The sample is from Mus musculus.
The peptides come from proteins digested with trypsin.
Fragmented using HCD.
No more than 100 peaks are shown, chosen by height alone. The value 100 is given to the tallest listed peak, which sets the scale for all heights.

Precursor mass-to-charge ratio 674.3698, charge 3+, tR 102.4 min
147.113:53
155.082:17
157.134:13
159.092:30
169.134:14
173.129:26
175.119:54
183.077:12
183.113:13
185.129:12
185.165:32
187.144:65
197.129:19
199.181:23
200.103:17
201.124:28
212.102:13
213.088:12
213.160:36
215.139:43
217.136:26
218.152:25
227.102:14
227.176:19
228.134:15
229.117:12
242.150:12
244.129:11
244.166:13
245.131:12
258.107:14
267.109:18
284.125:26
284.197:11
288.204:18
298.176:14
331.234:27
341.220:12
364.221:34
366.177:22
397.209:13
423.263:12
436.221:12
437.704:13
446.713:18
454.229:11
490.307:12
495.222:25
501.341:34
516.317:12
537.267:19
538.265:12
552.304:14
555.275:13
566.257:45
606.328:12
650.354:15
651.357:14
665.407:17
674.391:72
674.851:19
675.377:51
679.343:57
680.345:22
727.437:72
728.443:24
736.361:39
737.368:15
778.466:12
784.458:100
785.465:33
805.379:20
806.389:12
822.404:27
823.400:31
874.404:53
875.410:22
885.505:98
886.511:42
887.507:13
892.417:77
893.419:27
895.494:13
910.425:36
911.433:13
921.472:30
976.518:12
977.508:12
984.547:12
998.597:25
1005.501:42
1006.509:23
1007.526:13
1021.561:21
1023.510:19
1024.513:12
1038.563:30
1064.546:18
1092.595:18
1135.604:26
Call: VEHEALGSSLLTGPEGLLAK (confident)
Mods: none
Precursor error: +1.7 ppm
Share of listed intensity explained: 59%
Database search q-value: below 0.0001
Observed mass: 2020.088 Da
Order taken from the database: V1-E2, P14-E15, G16-L17
Matched peaks:
y1: 147.113
int(GP): 155.082
int(AL-CO): 157.134
int(AL): 185.129
int(LT-CO): 187.144
int(LT-H2O): 197.129
int(LL-CO): 199.181
a2: 201.124
int(LT): 215.139
y2: 218.152
int(PE): 227.102
int(LL): 227.176
b2: 229.117
int(ALG): 242.150
int(EH): 267.109
int(GPE): 284.125
int(GLL): 284.197
y3: 331.234
y7²⁺: 364.221
b3: 366.177
int(PEGL): 397.209
b9-H2O²⁺: 446.713
b4: 495.222
y5: 501.341
a5: 538.265
b5: 566.257
b6: 679.343
b6 13C: 680.345
y7: 727.437
y7 13C: 728.443
b7: 736.361
b7 13C: 737.368
y8: 784.458
y8 13C: 785.465
b8-H2O: 805.379
b8-H2O 13C: 806.389
b8: 823.400
y9: 885.505
y9 13C: 886.511
y9 13C2: 887.507
b9-H2O: 892.417
b9-H2O 13C: 893.419
b9: 910.425
b9 13C: 911.433
y10: 998.597
b10-H2O: 1005.501
b10-H2O 13C: 1006.509
b10: 1023.510
b10 13C: 1024.513